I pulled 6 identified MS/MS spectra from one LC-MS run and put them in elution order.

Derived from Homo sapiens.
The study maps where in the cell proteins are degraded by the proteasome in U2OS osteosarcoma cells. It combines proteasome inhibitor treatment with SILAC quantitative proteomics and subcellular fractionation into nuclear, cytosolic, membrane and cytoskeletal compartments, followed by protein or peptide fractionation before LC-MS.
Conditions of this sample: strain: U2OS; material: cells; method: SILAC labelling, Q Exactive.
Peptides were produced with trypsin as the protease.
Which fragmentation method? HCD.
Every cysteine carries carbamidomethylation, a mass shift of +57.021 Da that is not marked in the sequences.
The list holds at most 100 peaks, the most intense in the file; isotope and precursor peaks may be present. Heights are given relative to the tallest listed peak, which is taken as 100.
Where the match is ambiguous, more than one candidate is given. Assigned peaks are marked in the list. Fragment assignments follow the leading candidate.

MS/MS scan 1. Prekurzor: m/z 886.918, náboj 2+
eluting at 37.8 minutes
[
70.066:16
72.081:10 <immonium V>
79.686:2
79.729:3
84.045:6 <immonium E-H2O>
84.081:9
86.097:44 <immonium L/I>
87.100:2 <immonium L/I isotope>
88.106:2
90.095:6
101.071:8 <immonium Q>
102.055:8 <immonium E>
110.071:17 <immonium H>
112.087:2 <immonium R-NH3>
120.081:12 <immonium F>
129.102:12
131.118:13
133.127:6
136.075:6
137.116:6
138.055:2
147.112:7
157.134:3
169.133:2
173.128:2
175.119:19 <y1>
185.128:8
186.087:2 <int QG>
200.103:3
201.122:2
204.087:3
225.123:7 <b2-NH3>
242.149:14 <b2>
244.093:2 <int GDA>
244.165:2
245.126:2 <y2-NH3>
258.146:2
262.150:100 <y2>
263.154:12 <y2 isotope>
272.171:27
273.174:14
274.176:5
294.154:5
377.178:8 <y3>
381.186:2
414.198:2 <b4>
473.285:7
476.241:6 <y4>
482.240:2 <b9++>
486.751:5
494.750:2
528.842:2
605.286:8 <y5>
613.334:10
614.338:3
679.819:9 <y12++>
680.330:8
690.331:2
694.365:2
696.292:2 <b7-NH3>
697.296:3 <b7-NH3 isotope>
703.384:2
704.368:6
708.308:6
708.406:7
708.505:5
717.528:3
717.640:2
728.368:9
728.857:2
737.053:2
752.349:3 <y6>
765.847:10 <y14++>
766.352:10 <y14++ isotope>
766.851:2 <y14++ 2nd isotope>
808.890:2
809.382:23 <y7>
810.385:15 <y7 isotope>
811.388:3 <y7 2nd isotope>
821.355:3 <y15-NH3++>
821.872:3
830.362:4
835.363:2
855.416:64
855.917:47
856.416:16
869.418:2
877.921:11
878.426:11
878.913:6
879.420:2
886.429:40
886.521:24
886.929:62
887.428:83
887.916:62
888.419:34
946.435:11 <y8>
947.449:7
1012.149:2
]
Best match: LQGDANNLHGFEVDSR selected as M+1
Confidence: 90%
PTMs: none; Formula: C74H114N24O27; Calculated monoisotopic mass: 1770.8285 Da; Intensity explained: 34%; Residues the ladder does not order: L1-Q2, G3-D4, A5-L8

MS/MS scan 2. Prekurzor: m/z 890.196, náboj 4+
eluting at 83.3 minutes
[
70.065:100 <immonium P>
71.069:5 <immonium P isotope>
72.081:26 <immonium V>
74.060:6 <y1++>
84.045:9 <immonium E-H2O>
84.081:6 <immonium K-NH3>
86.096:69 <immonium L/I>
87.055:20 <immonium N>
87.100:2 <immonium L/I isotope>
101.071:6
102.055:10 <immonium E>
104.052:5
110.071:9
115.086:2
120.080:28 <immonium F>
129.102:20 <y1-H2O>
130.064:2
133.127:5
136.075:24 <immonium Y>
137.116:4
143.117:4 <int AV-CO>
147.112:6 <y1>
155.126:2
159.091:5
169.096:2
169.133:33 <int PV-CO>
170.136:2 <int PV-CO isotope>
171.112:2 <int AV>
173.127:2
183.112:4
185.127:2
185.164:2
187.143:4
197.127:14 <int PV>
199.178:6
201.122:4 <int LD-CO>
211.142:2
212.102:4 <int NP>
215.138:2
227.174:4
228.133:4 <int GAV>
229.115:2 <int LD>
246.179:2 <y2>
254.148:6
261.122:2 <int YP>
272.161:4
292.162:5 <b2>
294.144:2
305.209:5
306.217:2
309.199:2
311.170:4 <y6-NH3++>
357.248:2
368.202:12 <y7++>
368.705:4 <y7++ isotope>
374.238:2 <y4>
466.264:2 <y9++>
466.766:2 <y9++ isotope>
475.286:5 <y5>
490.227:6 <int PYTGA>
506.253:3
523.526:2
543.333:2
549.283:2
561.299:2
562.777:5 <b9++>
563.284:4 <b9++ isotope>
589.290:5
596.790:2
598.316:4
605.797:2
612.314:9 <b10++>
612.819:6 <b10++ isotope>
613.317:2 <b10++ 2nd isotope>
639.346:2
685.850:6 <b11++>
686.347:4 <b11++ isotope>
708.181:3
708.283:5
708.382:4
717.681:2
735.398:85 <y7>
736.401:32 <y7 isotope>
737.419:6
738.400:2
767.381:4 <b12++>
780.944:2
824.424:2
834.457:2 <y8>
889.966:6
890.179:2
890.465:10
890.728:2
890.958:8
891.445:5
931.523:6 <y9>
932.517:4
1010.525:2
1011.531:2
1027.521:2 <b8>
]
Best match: YKLDKESYPVFYLFRDGDFENPVPYTGAVK
Confidence: 90%
PTMs: none; Formula: C169H241N37O48; Calculated monoisotopic mass: 3556.7555 Da; Intensity explained: 77%; Residues the ladder does not order: Y1-K2, L3-Y8, L13-N21, P24-Y25, G27-A28

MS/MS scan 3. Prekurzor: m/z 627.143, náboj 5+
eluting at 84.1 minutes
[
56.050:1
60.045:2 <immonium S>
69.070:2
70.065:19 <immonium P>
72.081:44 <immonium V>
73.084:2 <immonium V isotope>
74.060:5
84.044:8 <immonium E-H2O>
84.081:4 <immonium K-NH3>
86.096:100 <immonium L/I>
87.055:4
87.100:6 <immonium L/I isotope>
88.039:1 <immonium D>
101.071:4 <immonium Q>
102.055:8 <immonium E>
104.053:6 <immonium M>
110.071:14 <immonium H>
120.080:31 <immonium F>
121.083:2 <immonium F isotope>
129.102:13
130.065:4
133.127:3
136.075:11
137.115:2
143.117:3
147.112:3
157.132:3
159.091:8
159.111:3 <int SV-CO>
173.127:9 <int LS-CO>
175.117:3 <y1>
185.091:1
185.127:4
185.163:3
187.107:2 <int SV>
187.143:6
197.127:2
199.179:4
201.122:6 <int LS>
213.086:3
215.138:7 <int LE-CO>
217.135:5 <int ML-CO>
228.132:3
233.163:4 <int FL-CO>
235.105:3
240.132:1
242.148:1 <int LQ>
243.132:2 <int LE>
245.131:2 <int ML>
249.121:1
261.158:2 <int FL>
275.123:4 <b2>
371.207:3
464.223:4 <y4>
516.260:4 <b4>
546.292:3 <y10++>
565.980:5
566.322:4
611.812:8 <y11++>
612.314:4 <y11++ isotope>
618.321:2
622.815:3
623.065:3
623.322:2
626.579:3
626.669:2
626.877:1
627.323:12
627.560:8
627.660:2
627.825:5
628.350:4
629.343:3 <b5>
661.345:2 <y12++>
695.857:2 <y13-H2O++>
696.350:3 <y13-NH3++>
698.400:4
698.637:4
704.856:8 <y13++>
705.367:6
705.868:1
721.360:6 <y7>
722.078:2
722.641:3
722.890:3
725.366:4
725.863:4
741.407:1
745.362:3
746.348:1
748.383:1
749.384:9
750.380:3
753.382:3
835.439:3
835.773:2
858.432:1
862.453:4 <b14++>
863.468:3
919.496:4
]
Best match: HHLQIPIHFPKDFLSVMLEKGSLSAMR
Confidence: 90%
PTMs: none; Formula: C143H227N39O36S2; Calculated monoisotopic mass: 3130.6572 Da; Intensity explained: 62%; Residues the ladder does not order: L3-Q4, P6-L14, L18-K20, G21-L23, S24-M26

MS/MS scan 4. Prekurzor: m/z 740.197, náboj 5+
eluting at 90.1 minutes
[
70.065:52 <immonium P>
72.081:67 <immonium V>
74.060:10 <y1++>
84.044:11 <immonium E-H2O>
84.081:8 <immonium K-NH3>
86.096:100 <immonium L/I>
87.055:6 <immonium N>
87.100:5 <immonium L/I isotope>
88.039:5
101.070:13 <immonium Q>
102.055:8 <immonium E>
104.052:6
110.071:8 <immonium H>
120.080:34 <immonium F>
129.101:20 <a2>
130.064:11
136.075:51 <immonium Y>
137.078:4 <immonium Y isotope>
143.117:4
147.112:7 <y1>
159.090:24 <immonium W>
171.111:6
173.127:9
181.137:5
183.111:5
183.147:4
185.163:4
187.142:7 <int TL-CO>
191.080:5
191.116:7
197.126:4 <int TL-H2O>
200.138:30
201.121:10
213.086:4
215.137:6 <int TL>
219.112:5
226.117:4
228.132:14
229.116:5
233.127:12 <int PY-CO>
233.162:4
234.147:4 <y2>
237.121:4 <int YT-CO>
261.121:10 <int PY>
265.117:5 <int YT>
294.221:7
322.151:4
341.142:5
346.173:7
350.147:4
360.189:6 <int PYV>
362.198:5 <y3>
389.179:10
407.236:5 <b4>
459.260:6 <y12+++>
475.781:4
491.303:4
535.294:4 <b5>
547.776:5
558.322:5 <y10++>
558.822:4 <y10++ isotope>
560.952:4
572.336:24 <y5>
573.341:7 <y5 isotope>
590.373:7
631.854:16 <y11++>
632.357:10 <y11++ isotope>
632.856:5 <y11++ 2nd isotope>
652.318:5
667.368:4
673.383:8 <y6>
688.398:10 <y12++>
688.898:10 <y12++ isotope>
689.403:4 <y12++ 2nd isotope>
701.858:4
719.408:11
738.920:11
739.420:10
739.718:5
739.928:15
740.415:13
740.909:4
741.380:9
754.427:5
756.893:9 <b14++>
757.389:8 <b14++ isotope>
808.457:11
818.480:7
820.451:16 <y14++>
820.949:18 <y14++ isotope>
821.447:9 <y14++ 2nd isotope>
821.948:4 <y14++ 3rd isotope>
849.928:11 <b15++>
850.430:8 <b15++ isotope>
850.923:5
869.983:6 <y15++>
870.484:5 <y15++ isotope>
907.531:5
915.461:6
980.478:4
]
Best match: GVLHQFSGTETNKIWPYVYTLFSNKITPIQSK
Confidence: 90%
PTMs: none; Formula: C173H262N42O48; Calculated monoisotopic mass: 3695.9352 Da; Intensity explained: 67%; Residues the ladder does not order: G1-H4, F6-I14, P16-Y17, Y19-T20, S23-I26, P28-I29

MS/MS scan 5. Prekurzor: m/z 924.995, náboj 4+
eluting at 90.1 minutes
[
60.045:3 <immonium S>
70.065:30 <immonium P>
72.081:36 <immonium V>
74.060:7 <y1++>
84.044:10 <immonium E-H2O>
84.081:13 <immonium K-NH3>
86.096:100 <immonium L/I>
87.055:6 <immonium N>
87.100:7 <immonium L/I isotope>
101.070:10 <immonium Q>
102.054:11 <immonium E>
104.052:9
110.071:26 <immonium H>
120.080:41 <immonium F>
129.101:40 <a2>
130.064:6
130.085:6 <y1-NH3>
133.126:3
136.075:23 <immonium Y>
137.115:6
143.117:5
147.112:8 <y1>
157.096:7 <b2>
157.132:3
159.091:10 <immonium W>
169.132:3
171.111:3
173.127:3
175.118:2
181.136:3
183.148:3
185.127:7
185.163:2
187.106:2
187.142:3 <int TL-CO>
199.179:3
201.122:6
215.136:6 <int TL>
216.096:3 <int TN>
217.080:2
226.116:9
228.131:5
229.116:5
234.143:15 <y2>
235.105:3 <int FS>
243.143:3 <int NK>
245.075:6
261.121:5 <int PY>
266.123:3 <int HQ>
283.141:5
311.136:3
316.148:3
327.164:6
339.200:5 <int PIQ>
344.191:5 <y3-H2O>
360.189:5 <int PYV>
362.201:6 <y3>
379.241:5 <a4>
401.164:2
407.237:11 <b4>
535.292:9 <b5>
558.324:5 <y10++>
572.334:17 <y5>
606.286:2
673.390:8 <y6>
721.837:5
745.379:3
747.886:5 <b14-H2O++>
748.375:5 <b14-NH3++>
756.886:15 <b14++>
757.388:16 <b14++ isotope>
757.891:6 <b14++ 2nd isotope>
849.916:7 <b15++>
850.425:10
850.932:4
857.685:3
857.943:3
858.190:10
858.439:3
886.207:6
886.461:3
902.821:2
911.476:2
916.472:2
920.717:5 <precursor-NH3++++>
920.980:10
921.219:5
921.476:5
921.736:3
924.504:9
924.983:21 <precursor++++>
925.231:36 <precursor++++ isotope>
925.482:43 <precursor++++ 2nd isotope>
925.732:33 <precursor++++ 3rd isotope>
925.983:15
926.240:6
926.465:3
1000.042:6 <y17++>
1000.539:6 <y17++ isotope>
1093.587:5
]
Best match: GVLHQFSGTETNKIWPYVYTLFSNKITPIQSK
Confidence: 90%
PTMs: none; Formula: C173H262N42O48; Calculated monoisotopic mass: 3695.9352 Da; Intensity explained: 75%; Residues the ladder does not order: G1-V2, L3-H4, F6-I14, P16-F22, S23-I26, P28-I29

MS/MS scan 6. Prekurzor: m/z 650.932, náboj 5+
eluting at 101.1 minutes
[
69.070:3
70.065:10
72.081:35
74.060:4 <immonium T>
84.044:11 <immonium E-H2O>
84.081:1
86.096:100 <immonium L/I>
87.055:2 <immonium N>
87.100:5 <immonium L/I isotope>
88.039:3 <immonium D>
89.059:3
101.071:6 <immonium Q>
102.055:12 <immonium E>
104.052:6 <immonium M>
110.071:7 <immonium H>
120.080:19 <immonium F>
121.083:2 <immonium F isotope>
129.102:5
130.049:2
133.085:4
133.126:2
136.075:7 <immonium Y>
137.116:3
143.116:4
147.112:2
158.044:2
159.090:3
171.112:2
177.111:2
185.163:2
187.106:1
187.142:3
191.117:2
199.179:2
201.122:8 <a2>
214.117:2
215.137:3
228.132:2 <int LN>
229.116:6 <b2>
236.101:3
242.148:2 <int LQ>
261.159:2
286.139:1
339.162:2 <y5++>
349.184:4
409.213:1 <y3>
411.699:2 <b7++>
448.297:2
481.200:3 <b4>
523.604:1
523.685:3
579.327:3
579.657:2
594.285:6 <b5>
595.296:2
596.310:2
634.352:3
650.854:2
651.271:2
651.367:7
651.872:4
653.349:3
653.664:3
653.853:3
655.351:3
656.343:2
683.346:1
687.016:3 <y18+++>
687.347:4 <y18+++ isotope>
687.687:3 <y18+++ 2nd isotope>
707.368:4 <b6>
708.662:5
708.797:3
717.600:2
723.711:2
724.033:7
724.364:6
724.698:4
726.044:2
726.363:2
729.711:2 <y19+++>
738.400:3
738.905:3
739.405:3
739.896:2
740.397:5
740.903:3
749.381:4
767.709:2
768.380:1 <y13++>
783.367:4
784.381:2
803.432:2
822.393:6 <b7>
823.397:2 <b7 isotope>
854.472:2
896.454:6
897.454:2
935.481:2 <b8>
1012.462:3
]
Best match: LDHDIIDLEQTATHLQLALNFTAHMAYR
Confidence: 90%
PTMs: none; Formula: C144H224N40O44S; Calculated monoisotopic mass: 3249.6241 Da; Intensity explained: 51%; Residues the ladder does not order: L1-D2, H3-D4, T11-L15, Q16-A23, H24-M25, A26-R28